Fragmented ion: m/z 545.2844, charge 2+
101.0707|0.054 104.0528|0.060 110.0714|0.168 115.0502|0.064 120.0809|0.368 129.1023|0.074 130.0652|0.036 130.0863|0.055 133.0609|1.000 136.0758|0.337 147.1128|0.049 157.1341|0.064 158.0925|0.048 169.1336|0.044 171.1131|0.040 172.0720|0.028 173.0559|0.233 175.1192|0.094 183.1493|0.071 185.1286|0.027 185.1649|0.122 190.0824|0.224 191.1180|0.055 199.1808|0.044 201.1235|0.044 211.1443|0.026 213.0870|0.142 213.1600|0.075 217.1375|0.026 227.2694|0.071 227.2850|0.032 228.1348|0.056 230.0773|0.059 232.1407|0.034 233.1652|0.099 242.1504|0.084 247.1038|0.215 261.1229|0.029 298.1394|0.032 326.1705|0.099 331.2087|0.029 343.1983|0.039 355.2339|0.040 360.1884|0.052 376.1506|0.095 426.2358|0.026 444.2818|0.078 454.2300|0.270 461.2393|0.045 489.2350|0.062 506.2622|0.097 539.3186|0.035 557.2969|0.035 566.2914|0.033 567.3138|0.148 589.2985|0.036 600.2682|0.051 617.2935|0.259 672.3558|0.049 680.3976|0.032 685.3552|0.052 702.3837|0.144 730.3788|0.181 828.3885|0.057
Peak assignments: y1 133.0609 | immonium Y 136.0758 | int. PDLQ 454.2300 | b5 617.2935 | y2-NH3 173.0559 | y2 190.0824 | y3 247.1038 | b6 730.3788 | int. PDLQI 567.3138 | a6 702.3837 | int. PD 213.0870 | int. PDL 326.1705 | b3 376.1506 | int. LQ 242.1504 | y1-H2O 115.0502 | b4 489.2350 | y3-NH3 230.0773 | int. IGG 228.1348 | immonium Q 101.0707 | y4 360.1884 | b5-NH3 600.2682 | a4 461.2393 | int. LQI 355.2339 | int. IG 171.1131 | a5 589.2985 | int. PDLQII 680.3976 | b2 261.1229 | y2-H2O 172.0720
Match: YPDLQIIGGN
Conf.: secure
Modifications: none | Molecular formula: C49H76N12O16 | Precursor error: +3.7 ppm | Explained intensity: 63% | Bond coverage: 8 of 9 | Precursor neutral mass: 1088.554 Da | Peptide ends: one end was not made by the enzyme

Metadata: Protease: trypsin. Tandem mass spectra were obtained by HCD.